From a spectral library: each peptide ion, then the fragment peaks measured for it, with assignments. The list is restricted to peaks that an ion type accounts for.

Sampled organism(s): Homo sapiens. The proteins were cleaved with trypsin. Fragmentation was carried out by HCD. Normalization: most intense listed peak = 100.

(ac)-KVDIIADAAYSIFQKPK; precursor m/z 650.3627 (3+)
	101.070 (6) "Imm-Q"
	120.081 (24) "Imm-F"
	129.103 (25) "y1-H2O"
	136.076 (100) "Imm-Y"
	147.113 (8) "y1"
	171.112 (14) "b1"
	173.128 (9) "int SI-CO"
	187.070 (9) "int AD"
	201.124 (7) "int SI"
	229.119 (5) "int DI"
	244.166 (25) "y2"
	251.103 (7) "int YS"
	257.161 (9) "int QK"
	258.109 (8) "int ADA"
	276.134 (16) "int FQ"
	324.195 (6) "y5++"
	341.713 (11) "b6++"
	342.204 (4) "int DII"
	372.261 (15) "y3"
	399.226 (10) "b7++"
	404.231 (11) "int FQK"
	424.257 (11) "y7++"
	434.743 (18) "b8++"
	498.290 (20) "b4"
	500.324 (15) "y4"
	505.787 (20) "y8++"
	576.827 (4) "y10++"
	611.376 (18) "b5"
	647.389 (50) "y5"
	682.421 (8) "b6"
	760.475 (27) "y6"
	780.429 (8) "b7-NH3"
	797.440 (43) "b7"
	840.454 (4) "y15++"
	847.504 (57) "y7"
	868.482 (30) "b8"
	939.517 (34) "b9"
	1010.564 (31) "y8"
Match confidence: 99%